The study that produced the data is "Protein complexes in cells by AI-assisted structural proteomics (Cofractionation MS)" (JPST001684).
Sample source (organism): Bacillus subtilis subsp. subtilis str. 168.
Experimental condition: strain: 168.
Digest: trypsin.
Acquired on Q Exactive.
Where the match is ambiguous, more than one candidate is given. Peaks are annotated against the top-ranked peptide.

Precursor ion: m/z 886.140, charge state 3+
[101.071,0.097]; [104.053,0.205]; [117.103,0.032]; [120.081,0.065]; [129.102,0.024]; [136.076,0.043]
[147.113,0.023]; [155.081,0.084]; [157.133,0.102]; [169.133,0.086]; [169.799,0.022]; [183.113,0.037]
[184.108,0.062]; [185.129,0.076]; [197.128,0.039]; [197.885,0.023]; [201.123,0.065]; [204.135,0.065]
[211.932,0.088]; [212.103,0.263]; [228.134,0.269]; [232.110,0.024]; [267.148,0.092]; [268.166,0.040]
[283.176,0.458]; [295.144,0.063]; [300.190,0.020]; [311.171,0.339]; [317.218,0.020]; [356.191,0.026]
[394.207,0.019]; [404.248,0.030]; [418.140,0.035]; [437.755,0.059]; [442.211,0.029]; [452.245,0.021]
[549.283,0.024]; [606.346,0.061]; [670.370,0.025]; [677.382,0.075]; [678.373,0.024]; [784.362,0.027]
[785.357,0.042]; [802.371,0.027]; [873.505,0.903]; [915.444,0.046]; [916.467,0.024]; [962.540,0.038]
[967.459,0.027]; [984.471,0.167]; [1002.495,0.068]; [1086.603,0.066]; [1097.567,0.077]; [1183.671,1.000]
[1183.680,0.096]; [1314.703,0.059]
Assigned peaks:
mz,ion
147.113,y(1)+ +K
204.135,y(2)+ +G
317.218,y(3)+ +I
404.248,y(4)+ +S
606.346,y(6)+ +TT
677.382,y(7)+ +A
873.505,y(9)+ +PV
1086.603,y(12)+ +GGV
1183.671,y(13)+ +P
1314.703,y(14)+ +M
185.129,b(2)+ +AL
356.191,b(4)+ +NG
802.371,b(8)+
915.444,b(9)+ +L
1002.495,b(10)+ +S
129.102,y(1)-H2O+
300.190,y(3)-NH3+
784.362,b(8)-H2O+
785.357,b(8)-NH3+
984.471,b(10)-H2O+
1097.567,b(11)-H2O+
157.133,a(2)+
155.081,internal PG
169.133,internal VP-CO
183.113,internal SL-H2O
197.128,internal VP
201.123,internal SL
212.103,internal PGG
228.134,internal LN
268.166,internal PVA
311.171,internal PGGV
418.140,internal NGMD
101.071,Q immonium
104.053,M immonium
Peptide call: ALNGMDSLLSIVQMPGGVPVATTSIGK 0.99
Mods: none | Monoisotopic mass: 2655.3976 Da | Share of listed intensity explained: 77% | Protein match: N5-carboxyaminoimidazole ribonucleotide mutase (purE, P12044) | Protein positions: 92-118 | Neutral mass: 2655.398 Da